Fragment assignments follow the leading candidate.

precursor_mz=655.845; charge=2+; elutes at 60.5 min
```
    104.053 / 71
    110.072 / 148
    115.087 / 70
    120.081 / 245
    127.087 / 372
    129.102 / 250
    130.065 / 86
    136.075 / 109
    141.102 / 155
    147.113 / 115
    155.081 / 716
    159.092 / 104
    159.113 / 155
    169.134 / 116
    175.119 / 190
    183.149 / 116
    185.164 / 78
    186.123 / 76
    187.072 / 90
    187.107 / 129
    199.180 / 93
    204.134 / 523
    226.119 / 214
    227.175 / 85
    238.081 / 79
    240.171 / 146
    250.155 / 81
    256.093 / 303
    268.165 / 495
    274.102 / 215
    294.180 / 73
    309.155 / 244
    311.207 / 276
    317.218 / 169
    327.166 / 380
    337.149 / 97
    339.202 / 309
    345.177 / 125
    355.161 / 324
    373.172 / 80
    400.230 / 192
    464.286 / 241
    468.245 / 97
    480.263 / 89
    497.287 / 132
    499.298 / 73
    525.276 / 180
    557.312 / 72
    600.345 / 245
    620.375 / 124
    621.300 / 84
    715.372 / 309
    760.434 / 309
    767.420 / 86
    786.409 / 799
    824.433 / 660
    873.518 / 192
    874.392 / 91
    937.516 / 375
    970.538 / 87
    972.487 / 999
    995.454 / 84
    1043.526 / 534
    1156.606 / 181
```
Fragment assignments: y1 175.119; y4 400.230; y5 499.298; y6 600.345; y7 715.372; y8 786.409; y9 972.487; y10 1043.526; y11 1156.606; b2 155.081; b3 268.165; b4 339.202; b5 525.276; b3-18 250.155; a2 127.087; a3 240.171; a4 311.207; a5 497.287; internal AD 187.072; internal GPA 226.119; internal DTVG 373.172; W immonium 159.092
Suggested sequence: GPLAWADTVGPAR
Estimated confidence: confident, 99%
Chemical formula: C59H91N17O17
Calculated mass: 1309.6779 Da
Explained intensity: 48%
Cleavages seen: 9 of 12
Taxon: Paracoccus denitrificans

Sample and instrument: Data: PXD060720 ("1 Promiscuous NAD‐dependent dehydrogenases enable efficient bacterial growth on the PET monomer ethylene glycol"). The sample is from Paracoccus denitrificans SD1. The sample: material: cells. The protease here was trypsin. Spectra were recorded on Orbitrap Exploris 480 using HCD fragmentation.